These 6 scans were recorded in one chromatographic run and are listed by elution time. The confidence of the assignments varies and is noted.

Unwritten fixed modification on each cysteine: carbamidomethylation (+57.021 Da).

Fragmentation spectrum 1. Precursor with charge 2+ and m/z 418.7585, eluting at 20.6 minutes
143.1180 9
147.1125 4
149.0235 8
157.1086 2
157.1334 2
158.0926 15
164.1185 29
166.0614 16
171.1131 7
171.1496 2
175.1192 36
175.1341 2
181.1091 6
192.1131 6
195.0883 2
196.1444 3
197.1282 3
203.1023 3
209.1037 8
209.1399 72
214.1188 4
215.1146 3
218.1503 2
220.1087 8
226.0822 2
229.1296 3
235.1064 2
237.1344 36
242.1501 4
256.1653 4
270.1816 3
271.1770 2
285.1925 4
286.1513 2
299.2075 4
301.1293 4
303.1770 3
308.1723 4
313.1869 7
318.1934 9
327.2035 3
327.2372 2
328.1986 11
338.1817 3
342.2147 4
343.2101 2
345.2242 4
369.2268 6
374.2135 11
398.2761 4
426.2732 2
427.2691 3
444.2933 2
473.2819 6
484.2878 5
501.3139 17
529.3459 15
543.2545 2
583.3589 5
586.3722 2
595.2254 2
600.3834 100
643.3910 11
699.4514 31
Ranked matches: {"HLQIVAR": "low"}
Identified fragments: 175.1192 y1; 345.2242 y3; 586.3722 y5; 699.4514 y6; 157.1086 y1-H2O; 158.0926 y1-NH3; 229.1296 y2-NH3; 328.1986 y3-NH3

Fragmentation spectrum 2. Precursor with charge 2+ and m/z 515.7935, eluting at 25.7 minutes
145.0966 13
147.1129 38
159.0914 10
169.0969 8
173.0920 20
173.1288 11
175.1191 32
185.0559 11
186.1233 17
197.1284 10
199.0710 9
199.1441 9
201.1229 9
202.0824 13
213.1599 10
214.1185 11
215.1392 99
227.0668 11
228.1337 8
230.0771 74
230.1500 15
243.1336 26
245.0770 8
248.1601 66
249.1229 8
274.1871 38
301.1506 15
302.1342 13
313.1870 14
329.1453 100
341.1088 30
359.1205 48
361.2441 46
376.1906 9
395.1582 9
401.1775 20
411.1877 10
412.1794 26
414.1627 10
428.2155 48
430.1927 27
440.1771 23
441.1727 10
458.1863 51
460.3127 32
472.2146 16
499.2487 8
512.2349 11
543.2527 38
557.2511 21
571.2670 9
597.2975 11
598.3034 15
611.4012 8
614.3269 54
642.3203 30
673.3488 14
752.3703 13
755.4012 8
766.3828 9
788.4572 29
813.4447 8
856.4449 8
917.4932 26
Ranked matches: {"IEDNVVITK": "fairly high"}
Residues whose order the peaks leave open: D3-V5
Identified fragments: 147.1129 y1; 248.1601 y2; 361.2441 y3; 460.3127 y4; 788.4572 y7; 917.4932 y8; 243.1336 b2; 571.2670 b5; 230.1500 y2-H2O; 215.1392 a2; 313.1870 NVV internal; 329.1453 DNV internal; 341.1088 EDN-H2O internal; 359.1205 EDN internal; 428.2155 DNVV internal; 458.1863 EDNV internal

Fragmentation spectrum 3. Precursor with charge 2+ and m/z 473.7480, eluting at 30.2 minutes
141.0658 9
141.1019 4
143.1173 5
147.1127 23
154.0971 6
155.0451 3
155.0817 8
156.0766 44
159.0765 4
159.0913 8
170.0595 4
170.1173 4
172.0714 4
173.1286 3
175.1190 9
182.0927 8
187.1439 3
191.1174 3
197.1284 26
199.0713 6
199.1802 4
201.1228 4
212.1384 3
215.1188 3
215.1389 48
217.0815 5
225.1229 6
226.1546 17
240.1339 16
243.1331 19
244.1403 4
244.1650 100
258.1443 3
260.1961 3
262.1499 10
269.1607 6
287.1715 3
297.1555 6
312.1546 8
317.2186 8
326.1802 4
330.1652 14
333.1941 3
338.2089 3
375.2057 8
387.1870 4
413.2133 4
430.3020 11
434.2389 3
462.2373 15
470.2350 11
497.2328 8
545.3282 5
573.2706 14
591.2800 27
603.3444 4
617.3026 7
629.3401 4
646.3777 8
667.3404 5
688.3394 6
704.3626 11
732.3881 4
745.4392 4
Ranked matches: {"ELIESMPK": "fairly high"}
Residues whose order the peaks leave open: E1-L2
Identified fragments: 147.1127 y1; 244.1650 y2; 375.2057 y3; 462.2373 y4; 591.2800 y5; 704.3626 y6; 243.1331 b2; 226.1546 y2-H2O; 573.2706 y5-H2O; 225.1229 b2-H2O; 338.2089 b3-H2O; 215.1389 a2; 199.0713 ES-H2O internal; 217.0815 ES internal; 312.1546 IES-H2O internal; 330.1652 IES internal
Probably mixed in: QAVTDLGLK, charge 2, m/z 472.77; its peaks: 260.1961 y2; 317.2186 y3; 430.3020 y4; 545.3282 y5; 646.3777 y6; 745.4392 y7

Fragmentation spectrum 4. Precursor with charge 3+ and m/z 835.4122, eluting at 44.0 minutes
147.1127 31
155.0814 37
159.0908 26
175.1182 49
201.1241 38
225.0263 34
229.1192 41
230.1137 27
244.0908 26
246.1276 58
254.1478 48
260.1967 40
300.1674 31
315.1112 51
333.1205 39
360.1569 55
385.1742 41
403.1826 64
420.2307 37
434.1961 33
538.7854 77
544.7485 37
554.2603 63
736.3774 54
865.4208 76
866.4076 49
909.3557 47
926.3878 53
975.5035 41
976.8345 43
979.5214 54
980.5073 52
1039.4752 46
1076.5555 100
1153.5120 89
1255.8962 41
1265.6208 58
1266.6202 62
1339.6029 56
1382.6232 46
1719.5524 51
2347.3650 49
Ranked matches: {"ATVEPRPQQEEYPGQQFVCLK": "fairly high"}
Residues whose order the peaks leave open: A1-E11, G14-V18
Identified fragments: 147.1127 y1; 260.1967 y2; 420.2307 y3; 979.5214 y8; 1076.5555 y9; 538.7854 y9++; 1265.6208 b11; 155.0814 b2-H2O; 254.1478 b3-H2O; 736.3774 PRPQQE internal; 1266.6202 b11 isotope

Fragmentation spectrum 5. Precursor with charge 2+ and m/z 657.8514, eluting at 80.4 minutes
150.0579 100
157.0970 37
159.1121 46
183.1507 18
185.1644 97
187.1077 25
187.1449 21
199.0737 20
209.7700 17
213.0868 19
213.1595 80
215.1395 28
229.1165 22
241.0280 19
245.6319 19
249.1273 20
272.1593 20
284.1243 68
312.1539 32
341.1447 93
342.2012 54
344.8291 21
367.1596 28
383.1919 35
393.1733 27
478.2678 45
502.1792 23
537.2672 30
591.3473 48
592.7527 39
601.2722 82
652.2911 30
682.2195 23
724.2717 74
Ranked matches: unassigned

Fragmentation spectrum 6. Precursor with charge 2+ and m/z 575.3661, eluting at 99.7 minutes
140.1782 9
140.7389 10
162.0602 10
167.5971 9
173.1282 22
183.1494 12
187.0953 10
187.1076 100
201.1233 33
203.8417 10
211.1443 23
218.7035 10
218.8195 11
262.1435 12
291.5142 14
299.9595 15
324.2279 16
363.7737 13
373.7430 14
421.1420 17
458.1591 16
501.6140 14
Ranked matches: no confident match

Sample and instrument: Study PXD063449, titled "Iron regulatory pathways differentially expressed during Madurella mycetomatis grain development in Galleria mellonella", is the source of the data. The specimen is from Madurella mycetomatis. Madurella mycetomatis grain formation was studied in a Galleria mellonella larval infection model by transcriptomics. Mycelia grown 7 days in iron-deplete medium, ground in liquid nitrogen, SDS lysis, FASP tryptic digest; 250 ng peptides on Dionex RSLCnano with Q Exactive, 2 h 13 min gradient, Top15 DDA; Proteome Discoverer search. Experimental condition: strain: MM55; material: mycelia; treatment: iron limitation; time: 7 days; medium: iron-deplete yeast nitrogen base with glucose and glutamine, pH 6.5; extract: SDS lysate, FASP tryptic digest. The proteins were cleaved with trypsin. Acquired on Q Exactive with HCD.